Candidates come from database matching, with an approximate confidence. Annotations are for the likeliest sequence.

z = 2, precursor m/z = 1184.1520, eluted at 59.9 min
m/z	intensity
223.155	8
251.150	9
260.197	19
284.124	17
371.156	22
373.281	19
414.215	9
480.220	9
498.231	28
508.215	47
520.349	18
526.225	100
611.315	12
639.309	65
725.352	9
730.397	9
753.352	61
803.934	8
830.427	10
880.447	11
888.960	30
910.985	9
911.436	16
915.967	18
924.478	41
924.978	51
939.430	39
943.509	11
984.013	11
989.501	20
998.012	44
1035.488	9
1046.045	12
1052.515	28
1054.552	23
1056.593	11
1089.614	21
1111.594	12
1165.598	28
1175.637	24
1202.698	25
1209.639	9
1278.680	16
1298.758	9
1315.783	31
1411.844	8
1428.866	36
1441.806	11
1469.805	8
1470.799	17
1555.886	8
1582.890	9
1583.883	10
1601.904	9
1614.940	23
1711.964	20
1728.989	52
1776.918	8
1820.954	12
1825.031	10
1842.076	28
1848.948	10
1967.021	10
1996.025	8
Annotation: 260.20 = y(2) +LK, 373.28 = y(3) +L, 520.35 = y(4) +F, 1089.61 = y(9), 1202.70 = y(10) +I, 1315.78 = y(11) +I, 1428.87 = y(12) +L, 1614.94 = y(13) +W, 1728.99 = y(14) +N, 1842.08 = y(15) +L, 526.23 = b(5), 639.31 = b(6) +L, 753.35 = b(7) +N, 939.43 = b(8) +W, 1052.52 = b(9) +L, 1165.60 = b(10) +I, 1278.68 = b(11) +I, 1776.92 = b(15), 888.96 = b(15)^2, 924.48 = b(16)^2 +A, 998.01 = b(17)^2 +F, 1054.55 = b(18)^2 +L, 1298.76 = y(11)-NH3, 1411.84 = y(12)-NH3, 1711.96 = y(14)-NH3, 1825.03 = y(15)-NH3, 284.12 = b(3)-H2O, 371.16 = b(4)-H2O, 508.22 = b(5)-H2O, 1035.49 = b(9)-NH3, 880.45 = b(15)-NH3^2, 915.97 = b(16)-NH3^2, 989.50 = b(17)-NH3^2, 1046.05 = b(18)-NH3^2, 498.23 = a(5), 611.32 = a(6), 725.35 = a(7), 911.44 = a(8), 1175.64 = precursor-NH3^2, 223.16 = HL-CO internal, 251.15 = HL internal, 414.22 = LNW internal, 924.98 = b(16)^2 13C
Leading candidate: [Acetyl]-ATSSHLNWLIIRNNNAFLLK
Chance of being right: 99%
Modified residues: acetylation on the N-terminus; Theoretical neutral mass: 2366.2859 Da; Precursor error: +1.5 ppm; Matched intensity: 84%; Bonds covered: 11 of 19; Residues the ladder does not order: A1-H5, R12-N15, L19-K20

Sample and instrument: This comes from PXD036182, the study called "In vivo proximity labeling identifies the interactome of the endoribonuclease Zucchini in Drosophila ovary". Biological source: Drosophila melanogaster. TurboID proximity labeling in Drosophila ovaries was used to map the proximal proteome of the piRNA biogenesis endoribonuclease Zucchini (Zuc). Biotinylated peptides from ovaries expressing Zuc-TurboID were compared with a control TurboID construct, here a nuclear export signal (NES) TurboID. Proteins were cut into peptides with trypsin. Instrument: Orbitrap Eclipse (fragmentation by HCD).